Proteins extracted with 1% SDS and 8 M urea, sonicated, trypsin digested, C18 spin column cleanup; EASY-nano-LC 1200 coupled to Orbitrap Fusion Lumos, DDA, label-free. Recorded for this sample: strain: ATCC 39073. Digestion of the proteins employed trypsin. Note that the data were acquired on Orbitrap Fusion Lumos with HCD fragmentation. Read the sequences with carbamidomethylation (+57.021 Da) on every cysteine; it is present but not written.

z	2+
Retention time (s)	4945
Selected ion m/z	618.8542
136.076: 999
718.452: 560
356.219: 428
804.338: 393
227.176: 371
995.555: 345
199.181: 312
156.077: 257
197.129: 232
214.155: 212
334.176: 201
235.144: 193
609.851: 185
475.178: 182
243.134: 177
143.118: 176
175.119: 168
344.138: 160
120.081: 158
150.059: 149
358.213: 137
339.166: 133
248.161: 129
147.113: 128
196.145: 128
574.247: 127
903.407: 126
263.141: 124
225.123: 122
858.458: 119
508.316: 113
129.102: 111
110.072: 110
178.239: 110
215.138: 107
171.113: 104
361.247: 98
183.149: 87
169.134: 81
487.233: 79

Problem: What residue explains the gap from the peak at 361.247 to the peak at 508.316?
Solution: The peaks are 147.069 apart, matching phenylalanine (F) with residue mass 147.068.

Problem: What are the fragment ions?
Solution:
| m/z | ion |
|---|---|
| 120.081 | imm. F |
| 129.102 | y1-H2O |
| 136.076 | imm. Y |
| 143.118 | internal LG-CO |
| 147.113 | y1 |
| 171.113 | internal LG |
| 197.129 | internal LT-H2O |
| 214.155 | a2 |
| 215.138 | internal LT |
| 225.123 | b2-NH3 |
| 248.161 | y2 |
| 339.166 | b4-NH3 |
| 358.213 | internal PLF |
| 361.247 | y3 |
| 508.316 | y4 |
| 609.851 | precursor-H2O(2+) |
| 718.452 | y6 |
| 858.458 | b8-H2O |
| 995.555 | y9 |

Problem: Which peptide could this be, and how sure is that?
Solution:
1) QLGGYPLFLTK (very strong)

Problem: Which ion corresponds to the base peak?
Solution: m/z 136.076 is assigned as imm. Y, that is, the immonium ion of tyrosine.

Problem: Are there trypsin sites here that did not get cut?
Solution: No missed sites.

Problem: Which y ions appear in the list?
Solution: y1, y2, y3, y4, y6 and y9.

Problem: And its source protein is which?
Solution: Ornithine carbamoyltransferase (Moth_2286, Q2RG66), residues 73 to 83; number of other genes with the same peptide: 1.